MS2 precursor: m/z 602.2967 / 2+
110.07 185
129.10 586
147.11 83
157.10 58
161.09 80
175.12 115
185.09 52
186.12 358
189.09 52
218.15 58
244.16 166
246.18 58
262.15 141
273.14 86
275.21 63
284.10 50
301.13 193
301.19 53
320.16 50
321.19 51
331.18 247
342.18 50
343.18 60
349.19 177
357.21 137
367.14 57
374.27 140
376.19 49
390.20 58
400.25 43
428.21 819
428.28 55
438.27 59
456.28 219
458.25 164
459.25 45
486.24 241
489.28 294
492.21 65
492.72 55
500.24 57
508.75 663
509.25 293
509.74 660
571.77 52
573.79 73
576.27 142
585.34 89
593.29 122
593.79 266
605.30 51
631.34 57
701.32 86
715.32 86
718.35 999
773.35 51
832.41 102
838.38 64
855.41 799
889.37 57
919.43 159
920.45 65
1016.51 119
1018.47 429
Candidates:
* GKYHNDLNSR | 0.99
Elemental formula: C50H78N18O17; Backbone bonds with an ion: 8 of 9; Protein match: PfkB domain protein (Celly_1249, F0RGP8); Order not fixed by the main ion series: N5-D6
What each peak is: imm. H 110.07, y1 175.12, b2 186.12, y2 262.15, internal YH-CO 273.14, internal YH 301.13, a3 321.19, b3-H2O 331.18, b3 349.19, internal HND 367.14, y3 376.19, y7++ 428.21, a4 458.25, b4 486.24, y4 489.28, y8++ 509.74, y9++ 573.79, parent-H2O++ 593.29, parent-NH3++ 593.79, y6-NH3 701.32, b6 715.32, y6 718.35, y7-NH3 838.38, y7 855.41, y8 1018.47

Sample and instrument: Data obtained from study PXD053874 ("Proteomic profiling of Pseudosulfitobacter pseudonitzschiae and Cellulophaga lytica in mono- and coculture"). Organisms in this study: Cellulophaga lytica and Pseudosulfitobacter pseudonitzschiae. Conditions of this sample: material: cells from agar colonies; medium: RMAR agar (1.2% agar). Proteolysis: trypsin. For these measurements the instrument was Orbitrap Exploris 480 and fragmentation was done by HCD.